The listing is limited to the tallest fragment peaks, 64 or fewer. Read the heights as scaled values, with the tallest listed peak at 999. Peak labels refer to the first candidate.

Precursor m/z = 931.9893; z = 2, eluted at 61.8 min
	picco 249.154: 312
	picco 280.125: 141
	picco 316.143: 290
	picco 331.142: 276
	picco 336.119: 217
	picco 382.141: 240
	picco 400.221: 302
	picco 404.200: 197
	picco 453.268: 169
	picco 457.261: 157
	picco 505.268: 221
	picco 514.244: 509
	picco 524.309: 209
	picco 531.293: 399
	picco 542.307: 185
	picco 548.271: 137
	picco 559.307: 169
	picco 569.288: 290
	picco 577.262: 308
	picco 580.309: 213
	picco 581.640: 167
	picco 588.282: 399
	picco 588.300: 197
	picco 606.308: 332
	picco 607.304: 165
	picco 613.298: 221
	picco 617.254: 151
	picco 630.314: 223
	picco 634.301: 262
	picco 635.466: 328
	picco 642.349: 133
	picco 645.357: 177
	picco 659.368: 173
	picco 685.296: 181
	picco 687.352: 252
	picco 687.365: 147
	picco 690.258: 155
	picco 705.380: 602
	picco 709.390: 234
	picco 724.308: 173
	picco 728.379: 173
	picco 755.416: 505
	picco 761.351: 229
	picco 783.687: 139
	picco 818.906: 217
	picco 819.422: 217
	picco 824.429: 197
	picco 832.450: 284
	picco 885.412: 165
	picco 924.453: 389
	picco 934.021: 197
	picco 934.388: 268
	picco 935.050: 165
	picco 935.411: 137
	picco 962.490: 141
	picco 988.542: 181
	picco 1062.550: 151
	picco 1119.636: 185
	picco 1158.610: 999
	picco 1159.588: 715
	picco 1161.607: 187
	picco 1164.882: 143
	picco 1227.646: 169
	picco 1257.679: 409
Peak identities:
y3 404.200
y7 962.490
y8++ 531.293
y9 1158.610
y10 1257.679
y13++ 818.906
b4 505.268
b5 606.308
b6 705.380
y12-H2O++ 728.379
b5-H2O 588.300
b6-H2O 687.365
internal PVMW 514.244
internal MWLK 559.307
Ranking:
1) ILYDTVPVMWLKPC[Carbamidomethyl]K: 0.99
Modifications: carbamidomethylation on C14
Theoretical neutral mass: 1861.9834 Da
Cleavages seen: 7 of 14
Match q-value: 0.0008
Measured neutral mass: 1861.964 Da
Order not shown by the fragments: Y3-D4, M9-K12, P13-K15

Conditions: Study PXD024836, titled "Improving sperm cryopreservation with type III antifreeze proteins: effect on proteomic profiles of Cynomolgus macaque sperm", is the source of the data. Sample conditions: organism: Macaca fascicularis; material: sperm. The digestion used trypsin. Note that the instrument was timsTOF Pro.